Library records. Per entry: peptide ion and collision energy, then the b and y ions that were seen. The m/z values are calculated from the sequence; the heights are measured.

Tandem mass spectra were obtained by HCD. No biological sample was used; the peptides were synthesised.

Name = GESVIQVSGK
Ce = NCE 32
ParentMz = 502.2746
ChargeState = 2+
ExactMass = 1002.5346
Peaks
[147.113, 38][y1] [187.071, 49][b2] [204.134, 12][y2] [274.103, 25][b3] [291.166, 34][y3] [316.192, 10][y6(2+)] [373.172, 5][b4] [390.235, 31][y4]
[518.293, 37][y5] [631.377, 100][y6] [730.446, 15][y7] [817.478, 74][y8]
//

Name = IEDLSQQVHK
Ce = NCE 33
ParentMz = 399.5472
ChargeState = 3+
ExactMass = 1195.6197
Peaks
[147.113, 43][y1] [243.134, 19][b2] [284.172, 93][y2] [320.182, 4][y5(2+)] [358.161, 27][b3] [363.698, 26][y6(2+)] [383.240, 27][y3] [420.240, 14][y7(2+)]
[471.245, 4][b4] [477.754, 7][y8(2+)] [511.299, 24][y4] [542.275, 5][y9(2+)] [639.357, 21][y5] [686.336, 2][b6] [726.389, 100][y6] [839.473, 16][y7]
[954.500, 5][y8]
//

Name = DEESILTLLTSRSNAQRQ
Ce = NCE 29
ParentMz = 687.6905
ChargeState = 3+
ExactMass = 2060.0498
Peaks
[147.076, 1][y1] [245.077, 34][b2] [303.178, 1][y2] [374.119, 12][b3] [430.228, 1][y7(2+)] [431.236, 1][y3] [461.151, 10][b4] [473.744, 3][y8(2+)]
[502.273, 1][y4] [524.268, 10][y9(2+)] [574.235, 3][b5] [580.810, 15][y10(2+)] [616.316, 1][y5] [637.352, 18][y11(2+)] [679.862, 1][b12(2+)] [687.876, 61][y12(2+)]
[703.348, 2][y6] [744.418, 100][y13(2+)] [788.367, 1][b7] [800.960, 28][y14(2+)] [844.476, 54][y15(2+)] [908.997, 43][y16(2+)] [957.998, 1][b17(2+)] [973.519, 1][y17(2+)]
[1014.535, 1][b9]
//

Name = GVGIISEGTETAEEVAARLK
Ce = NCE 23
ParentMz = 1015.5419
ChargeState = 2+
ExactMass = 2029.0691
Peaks
[214.119, 16][b3] [260.197, 16][y2] [327.203, 68][b4] [416.298, 20][y3] [440.287, 81][b5] [487.335, 23][y4] [558.372, 75][y5] [656.361, 73][b7]
[786.483, 59][y7] [795.902, 84][y15(2+)] [852.444, 34][y16(2+)] [885.947, 29][b18(2+)] [915.526, 29][y8] [937.497, 90][y18(2+)] [942.489, 98][b19(2+)] [943.473, 68][b10]
[1087.611, 69][y10] [1216.653, 23][y11] [1374.722, 100][y13] [1590.797, 74][y15]
//